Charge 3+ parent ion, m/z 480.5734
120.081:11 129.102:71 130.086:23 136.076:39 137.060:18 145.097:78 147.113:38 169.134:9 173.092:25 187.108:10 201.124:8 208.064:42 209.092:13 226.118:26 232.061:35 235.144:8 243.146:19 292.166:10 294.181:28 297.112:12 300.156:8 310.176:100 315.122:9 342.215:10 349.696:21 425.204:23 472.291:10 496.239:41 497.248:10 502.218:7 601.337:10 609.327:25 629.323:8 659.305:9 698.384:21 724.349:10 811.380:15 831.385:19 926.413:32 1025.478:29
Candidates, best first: {"TANKVDSDLADYK": 0.99}
Precursor error: +3.0 ppm
Matched intensity: 66%
Bond coverage: 10 of 12
Source protein: Phosphatidylinositol polyphosphate 5-phosphatase type IV (INPP5E, Q9NRR6)
Position in protein: 208-220
Neutral mass: 1438.698 Da
Annotated peaks:
129.102 → y1-H2O
130.086 → y1-NH3
136.076 → immonium Y
145.097 → a2
147.113 → y1
173.092 → b2
243.146 → int. NK
292.166 → y2-H2O
300.156 → int. DLA
310.176 → y2
342.215 → int. NKV
425.204 → y3
496.239 → y4
609.327 → y5
629.323 → b6
724.349 → y6
811.380 → y7
831.385 → b8
926.413 → y8
1025.478 → y9

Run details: The material is from Homo sapiens. Protease: trypsin. Fragmentation method: HCD.